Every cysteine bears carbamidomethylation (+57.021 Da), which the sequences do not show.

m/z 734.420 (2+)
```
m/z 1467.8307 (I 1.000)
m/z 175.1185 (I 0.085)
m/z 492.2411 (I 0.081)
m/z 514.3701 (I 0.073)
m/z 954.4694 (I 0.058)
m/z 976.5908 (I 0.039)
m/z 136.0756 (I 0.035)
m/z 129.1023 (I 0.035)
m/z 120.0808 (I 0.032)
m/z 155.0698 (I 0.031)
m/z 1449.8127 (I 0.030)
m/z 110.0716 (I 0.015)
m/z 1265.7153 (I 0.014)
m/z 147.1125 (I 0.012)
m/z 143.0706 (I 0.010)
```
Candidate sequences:
1) LLAGDHPIDLLLR plus a sodium ion in place of a proton (+21.982 Da), site not determined (40%)
2) none of these (60%)
Precursor neutral mass: 1466.825 Da
Marked peaks:
175.1185	y1
514.3701	y4
976.5908	y8
492.2411	b5
954.4694	b9
1467.8307	parent
110.0716	imm H

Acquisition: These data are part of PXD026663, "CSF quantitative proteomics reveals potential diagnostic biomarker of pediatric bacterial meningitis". Sample from Homo sapiens. Sample details: material: cerebrospinal fluid. For digestion, trypsin was used. Run on Q Exactive. The software merged each recognised isotope cluster into one peak at charge 1.